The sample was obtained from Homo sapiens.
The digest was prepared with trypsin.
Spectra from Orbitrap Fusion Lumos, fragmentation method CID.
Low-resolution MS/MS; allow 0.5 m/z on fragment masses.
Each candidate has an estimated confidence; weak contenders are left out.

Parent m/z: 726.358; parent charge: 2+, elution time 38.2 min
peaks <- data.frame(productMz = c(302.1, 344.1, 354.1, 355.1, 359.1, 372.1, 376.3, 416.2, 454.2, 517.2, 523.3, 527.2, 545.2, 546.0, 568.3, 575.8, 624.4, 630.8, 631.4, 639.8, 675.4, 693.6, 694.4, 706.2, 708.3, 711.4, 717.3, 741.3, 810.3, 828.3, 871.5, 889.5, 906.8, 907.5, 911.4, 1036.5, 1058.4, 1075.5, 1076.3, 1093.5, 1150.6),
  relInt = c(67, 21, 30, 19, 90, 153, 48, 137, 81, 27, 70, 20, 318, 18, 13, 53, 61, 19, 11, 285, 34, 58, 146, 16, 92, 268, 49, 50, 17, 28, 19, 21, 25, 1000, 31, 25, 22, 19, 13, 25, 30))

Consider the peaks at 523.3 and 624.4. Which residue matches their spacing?
The two peaks differ by 101.1; this matches threonine (T), residue mass 101.0.

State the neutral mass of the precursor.
Using (m/z − 1.00728) × 2, the mass is 1450.701 Da.

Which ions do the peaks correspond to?
y1 +K(tmt) at 376.3; y2 +M(ox) at 523.3; y3 +T at 624.4; y4 +S at 711.4; y6 +PV at 907.5; y6++ at 454.2; y7 +E at 1036.5; y8 +G at 1093.5; y9 +G at 1150.6; y9++ at 575.8; y10++ +Q at 639.8; b2 +(ac)-MQ at 302.1; b3 +G at 359.1; b4 +G at 416.2; b5 +E at 545.2; b7 +PV at 741.3; b8 +S at 828.3; y4-NH3 at 694.4; y6-H2O at 889.5; b5-H2O at 527.2; b8-H2O at 810.3; b9-H2O at 911.4; b10-H2O at 1058.4; a5 at 517.2; p-H2O++ at 717.3

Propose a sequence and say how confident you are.
(ac)-MQGGEPVSTM(ox)K(tmt)
Certainty: 99%
Other contenders: nothing close

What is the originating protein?
Oxysterol-binding protein-related protein 11 (OSBPL11, Q9BXB4), residues 1 to 11.

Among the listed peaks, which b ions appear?
b2, b3, b4, b5, b7 and b8.

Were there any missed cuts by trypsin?
Missed sites: 0.